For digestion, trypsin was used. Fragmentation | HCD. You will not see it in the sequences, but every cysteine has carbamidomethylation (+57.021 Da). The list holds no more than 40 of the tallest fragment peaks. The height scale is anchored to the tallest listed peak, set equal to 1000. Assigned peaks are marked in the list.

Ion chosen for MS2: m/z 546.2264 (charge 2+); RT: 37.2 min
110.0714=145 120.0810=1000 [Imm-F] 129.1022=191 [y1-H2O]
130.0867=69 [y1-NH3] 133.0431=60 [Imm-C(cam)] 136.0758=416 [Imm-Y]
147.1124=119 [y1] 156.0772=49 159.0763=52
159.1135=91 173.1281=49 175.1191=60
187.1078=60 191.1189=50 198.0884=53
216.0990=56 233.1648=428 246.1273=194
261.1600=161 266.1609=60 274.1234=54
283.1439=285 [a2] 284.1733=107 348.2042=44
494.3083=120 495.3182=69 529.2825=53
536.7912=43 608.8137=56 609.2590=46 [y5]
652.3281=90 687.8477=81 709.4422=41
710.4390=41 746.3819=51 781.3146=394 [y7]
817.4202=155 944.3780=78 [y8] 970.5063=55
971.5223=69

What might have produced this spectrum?
FYGDNCTSK, probability 0.99

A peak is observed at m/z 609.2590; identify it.
Assignment for m/z 609.2590: y5, i.e. the last 5 residues (NCTSK), charge 1+.